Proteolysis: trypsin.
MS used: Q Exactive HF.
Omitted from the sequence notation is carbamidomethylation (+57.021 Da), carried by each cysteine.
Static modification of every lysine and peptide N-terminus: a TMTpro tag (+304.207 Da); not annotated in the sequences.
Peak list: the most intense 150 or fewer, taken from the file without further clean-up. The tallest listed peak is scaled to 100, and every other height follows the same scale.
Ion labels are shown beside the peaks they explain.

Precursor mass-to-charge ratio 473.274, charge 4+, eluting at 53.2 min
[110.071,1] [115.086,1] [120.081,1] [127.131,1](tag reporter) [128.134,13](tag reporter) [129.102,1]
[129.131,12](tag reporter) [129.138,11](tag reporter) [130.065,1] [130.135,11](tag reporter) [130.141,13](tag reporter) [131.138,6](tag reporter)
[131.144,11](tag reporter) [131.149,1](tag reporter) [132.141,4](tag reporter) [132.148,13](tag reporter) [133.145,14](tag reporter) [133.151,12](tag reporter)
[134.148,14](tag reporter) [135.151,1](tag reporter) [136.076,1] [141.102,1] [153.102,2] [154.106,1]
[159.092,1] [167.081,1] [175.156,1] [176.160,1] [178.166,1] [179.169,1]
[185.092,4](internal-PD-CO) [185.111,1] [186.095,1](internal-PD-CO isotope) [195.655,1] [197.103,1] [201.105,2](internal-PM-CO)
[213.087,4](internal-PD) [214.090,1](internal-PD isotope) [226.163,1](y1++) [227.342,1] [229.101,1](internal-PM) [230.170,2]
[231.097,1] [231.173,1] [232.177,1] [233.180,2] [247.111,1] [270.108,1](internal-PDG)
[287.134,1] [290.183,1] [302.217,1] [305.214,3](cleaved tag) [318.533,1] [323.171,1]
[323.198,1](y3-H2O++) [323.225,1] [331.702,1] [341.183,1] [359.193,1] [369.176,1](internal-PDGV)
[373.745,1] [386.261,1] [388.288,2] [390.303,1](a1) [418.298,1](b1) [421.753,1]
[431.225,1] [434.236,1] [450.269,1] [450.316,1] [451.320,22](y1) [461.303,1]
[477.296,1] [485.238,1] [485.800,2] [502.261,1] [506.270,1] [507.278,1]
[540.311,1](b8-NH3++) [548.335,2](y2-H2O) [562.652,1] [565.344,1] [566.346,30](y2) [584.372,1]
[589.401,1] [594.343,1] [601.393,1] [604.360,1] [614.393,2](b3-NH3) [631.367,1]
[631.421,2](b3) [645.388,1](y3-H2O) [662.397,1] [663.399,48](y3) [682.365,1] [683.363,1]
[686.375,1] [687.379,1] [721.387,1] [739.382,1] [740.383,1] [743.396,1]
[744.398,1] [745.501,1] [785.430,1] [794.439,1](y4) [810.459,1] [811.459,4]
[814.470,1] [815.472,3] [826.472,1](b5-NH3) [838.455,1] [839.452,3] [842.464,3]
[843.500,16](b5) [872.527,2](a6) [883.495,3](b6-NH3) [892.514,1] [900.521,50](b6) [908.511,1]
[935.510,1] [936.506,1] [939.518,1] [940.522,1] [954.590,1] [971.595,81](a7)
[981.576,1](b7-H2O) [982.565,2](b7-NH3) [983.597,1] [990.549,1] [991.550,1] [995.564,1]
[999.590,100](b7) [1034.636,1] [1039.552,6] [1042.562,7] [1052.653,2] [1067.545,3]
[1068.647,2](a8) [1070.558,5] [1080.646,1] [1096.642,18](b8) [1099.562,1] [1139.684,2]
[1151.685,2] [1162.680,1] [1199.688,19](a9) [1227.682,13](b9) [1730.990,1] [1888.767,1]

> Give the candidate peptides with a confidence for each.
LGRPDGVPMPDK (0.99)

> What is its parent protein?
Phosphoglycerate kinase 1 (Pgk1, P16617), residues 64 to 75.

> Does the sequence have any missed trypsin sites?
No, none.

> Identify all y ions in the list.
y1, y2, y3 and y4.